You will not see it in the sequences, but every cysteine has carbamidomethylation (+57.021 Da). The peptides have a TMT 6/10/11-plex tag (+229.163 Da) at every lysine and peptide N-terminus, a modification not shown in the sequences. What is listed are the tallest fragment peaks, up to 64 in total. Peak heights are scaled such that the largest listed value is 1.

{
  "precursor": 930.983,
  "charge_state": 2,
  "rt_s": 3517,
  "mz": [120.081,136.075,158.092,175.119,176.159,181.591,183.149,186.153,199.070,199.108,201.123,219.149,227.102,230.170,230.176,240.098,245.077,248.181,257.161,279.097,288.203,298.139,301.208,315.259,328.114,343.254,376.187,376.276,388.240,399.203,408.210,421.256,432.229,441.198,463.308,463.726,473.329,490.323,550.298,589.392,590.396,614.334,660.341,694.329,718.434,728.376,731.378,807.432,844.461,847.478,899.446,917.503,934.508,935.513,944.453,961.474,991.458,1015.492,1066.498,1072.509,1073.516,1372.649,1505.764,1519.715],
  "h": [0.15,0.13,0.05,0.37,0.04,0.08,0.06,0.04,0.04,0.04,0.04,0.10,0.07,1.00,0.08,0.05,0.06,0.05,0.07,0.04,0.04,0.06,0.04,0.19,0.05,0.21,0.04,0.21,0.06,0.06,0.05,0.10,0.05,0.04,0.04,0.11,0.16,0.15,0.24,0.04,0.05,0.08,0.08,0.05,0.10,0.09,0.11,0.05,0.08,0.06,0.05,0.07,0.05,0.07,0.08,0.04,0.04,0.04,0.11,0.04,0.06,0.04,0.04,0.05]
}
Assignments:
imm F: 120.081
imm Y: 136.075
y(1)-NH3: 158.092
y(1): 175.119
tag ion: 230.170
y(2)-NH3: 257.161
a(1): 315.259
b(1): 343.254
internal-FVE: 376.187
y(3): 421.256
b(2): 490.323
y(4): 550.298
b(3): 589.392
b(4): 718.434
b(5): 847.478
b(6): 934.508
ID: IFVEESVYDEFVR
Match confidence: 99%
Lower-ranked matches: n/a
Modified residues: only the fixed ones; Calculated monoisotopic mass: 1859.9508 Da; Cleavages seen: 9 of 12; Protein match: Aldehyde dehydrogenase 1A1 (Aldh1a1, P51647); Species: Rattus norvegicus; Observed mass: 1859.951 Da

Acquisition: The sample originates from Rattus norvegicus. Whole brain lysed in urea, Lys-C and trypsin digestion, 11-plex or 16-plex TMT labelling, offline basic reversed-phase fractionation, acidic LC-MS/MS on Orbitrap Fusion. Conditions of this sample: material: whole brain. Cleaved with trypsin. Fragmentation by HCD; spectra measured on Orbitrap Fusion.